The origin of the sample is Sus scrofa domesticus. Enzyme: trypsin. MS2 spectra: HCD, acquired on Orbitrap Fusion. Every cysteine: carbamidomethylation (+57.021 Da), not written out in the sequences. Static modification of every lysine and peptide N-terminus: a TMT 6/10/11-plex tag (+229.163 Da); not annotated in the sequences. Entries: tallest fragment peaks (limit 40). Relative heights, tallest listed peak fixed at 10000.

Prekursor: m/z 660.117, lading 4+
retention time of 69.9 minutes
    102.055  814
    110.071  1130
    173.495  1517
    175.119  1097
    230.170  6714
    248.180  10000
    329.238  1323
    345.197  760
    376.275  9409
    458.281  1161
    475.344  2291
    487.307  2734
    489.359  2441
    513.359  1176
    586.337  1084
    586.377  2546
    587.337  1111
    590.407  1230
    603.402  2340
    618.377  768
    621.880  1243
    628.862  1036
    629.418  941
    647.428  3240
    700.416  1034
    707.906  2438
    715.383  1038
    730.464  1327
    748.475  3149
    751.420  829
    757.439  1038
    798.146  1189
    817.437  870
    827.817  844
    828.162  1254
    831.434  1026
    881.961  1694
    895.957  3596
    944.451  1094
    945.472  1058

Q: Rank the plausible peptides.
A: VSAVNGAGKGDSCEVTGTIK
Assignment confidence: 0.99

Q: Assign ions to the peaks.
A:
102.06	imm E
230.17	cleaved tag
329.24	b1
376.28	y1
487.31	b3
489.36	y2
586.38	b4
587.34	GKGD internal
590.41	y3
621.88	b9++
629.42	y4-H2O
647.43	y4
700.42	b5
707.91	b11++
730.46	y5-H2O
748.48	y5
751.42	b12++
757.44	b6
831.43	b13++
895.96	b14++
Likely interfering peptide: DIQENDEEAVQVK, 3+, precursor 659.02. Ions: b2 458.28, y2 475.34, b3 586.34, y3 603.40, b4 715.38, b6 944.45